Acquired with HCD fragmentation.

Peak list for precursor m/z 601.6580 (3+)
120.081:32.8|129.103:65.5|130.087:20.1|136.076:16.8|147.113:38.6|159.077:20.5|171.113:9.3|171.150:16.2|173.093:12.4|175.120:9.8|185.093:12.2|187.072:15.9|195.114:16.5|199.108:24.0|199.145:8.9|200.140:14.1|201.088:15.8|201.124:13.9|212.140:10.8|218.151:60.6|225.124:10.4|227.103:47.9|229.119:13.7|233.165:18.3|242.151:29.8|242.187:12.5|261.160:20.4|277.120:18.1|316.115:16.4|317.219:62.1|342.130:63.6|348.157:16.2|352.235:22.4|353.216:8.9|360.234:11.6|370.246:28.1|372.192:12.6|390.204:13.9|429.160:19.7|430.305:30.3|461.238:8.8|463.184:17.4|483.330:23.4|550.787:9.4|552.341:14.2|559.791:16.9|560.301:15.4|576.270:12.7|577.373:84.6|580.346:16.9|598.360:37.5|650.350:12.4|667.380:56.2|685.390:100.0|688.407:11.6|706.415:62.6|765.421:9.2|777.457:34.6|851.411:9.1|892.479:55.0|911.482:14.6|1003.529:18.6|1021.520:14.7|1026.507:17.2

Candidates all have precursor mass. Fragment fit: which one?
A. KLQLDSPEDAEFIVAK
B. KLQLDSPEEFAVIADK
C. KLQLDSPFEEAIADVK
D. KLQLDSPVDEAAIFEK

Candidate A: KLQLDSPEDAEFIVAK.

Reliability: 0.99
Marked peaks: 120.081 [imm. F], 129.103 [y1-H2O], 130.087 [y1-NH3], 147.113 [y1], 159.077 [internal DA-CO], 171.113 [internal VA], 173.093 [internal AE-CO], 185.093 [internal SP], 187.072 [internal DA], 199.108 [internal PE-CO], 200.140 [y2-H2O], 201.088 [internal AE], 201.124 [y2-NH3], 218.151 [y2], 227.103 [internal PE], 229.119 [internal LD], 233.165 [b4-H2O++], 242.151 [internal LQ], 242.187 [b2], 261.160 [internal FI], 277.120 [internal EF], 316.115 [internal EDA], 317.219 [y3], 342.130 [internal PED], 348.157 [internal AEF], 352.235 [b3-H2O], 353.216 [b3-NH3], 370.246 [b3], 372.192 [internal EFI-H2O], 390.204 [internal EFI], 429.160 [internal DSPE], 430.305 [y4], 461.238 [internal AEFI], 463.184 [internal DAEF], 483.330 [b4], 550.787 [y10-H2O++], 559.791 [y10++], 577.373 [y5], 580.346 [b5-H2O], 598.360 [b5], 667.380 [b6-H2O], 685.390 [b6], 688.407 [y6-H2O], 706.415 [y6], 765.421 [b7-NH3], 777.457 [y7], 892.479 [y8], 911.482 [b8], 1021.520 [y9], 1026.507 [b9]